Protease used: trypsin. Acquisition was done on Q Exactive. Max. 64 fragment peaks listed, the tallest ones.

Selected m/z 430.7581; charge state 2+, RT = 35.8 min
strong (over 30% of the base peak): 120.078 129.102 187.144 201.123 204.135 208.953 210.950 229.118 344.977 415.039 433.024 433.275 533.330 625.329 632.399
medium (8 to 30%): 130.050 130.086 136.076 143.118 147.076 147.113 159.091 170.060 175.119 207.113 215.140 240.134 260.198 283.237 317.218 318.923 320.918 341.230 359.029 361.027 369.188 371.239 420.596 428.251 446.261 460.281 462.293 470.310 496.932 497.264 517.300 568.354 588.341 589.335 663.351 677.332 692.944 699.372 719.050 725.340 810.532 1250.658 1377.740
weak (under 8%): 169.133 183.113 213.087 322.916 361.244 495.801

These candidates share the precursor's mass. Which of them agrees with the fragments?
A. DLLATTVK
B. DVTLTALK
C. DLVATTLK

C, DLVATTLK. A count of matched b and y ions gives 3 for A, 2 for B and 7 for C.

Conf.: very strong
Peak annotations:
129.102 y1-H2O+
130.086 y1-NH3+
147.113 y1+
201.123 a2+
229.118 b2+
260.198 y2+
361.244 y3+
462.293 y4+
533.330 y5+
632.399 y6+